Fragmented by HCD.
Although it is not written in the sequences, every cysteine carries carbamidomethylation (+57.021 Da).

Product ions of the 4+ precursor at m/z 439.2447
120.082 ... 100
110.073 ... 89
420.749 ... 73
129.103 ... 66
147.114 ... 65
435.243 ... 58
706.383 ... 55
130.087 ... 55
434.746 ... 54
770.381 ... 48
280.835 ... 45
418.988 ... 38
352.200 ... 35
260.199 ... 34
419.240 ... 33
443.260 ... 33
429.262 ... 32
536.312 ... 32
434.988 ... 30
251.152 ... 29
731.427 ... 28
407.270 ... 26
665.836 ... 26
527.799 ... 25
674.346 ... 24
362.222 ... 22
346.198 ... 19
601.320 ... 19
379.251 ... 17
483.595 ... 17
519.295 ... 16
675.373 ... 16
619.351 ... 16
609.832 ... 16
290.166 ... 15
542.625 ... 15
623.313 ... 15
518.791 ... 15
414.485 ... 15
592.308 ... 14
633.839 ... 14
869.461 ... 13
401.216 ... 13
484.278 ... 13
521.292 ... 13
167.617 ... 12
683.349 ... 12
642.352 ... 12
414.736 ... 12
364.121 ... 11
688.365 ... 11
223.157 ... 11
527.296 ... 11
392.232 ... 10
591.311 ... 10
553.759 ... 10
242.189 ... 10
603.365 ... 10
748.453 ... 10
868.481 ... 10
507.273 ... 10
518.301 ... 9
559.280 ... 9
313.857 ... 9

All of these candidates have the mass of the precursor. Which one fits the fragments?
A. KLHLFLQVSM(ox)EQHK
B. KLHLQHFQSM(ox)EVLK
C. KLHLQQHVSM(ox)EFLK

KLHLQQHVSM(ox)EFLK, option C. Totals of matched b and y ions: 5 for A, 6 for B and 14 for C.

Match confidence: confident
Assignments:
  110.073 imm. H
  120.082 imm. F
  129.103 y1-H2O
  130.087 y1-NH3
  147.114 y1
  223.157 internal LH-CO
  242.189 b2
  251.152 internal LH
  260.199 y2
  362.222 b3-NH3
  364.121 internal SM(ox)E
  379.251 b3
  407.270 y3
  434.746 parent-H2O++++
  434.988 parent-NH3++++
  435.243 parent-NH3++++ isotope
  443.260 b7++
  484.278 b8-NH3++
  507.273 internal HLQQ
  518.301 y4-H2O
  527.799 b9-NH3++
  536.312 y4
  542.625 y13+++
  559.280 y9-NH3++
  601.320 b10-NH3++
  603.365 b5-NH3
  609.832 b10++
  619.351 y5-CH4SO
  665.836 b11-NH3++
  674.346 b11++
  683.349 y5
  688.365 y11++
  706.383 y6-CH4SO
  731.427 b6-NH3
  748.453 b6
  770.381 y6
  868.481 b7-NH3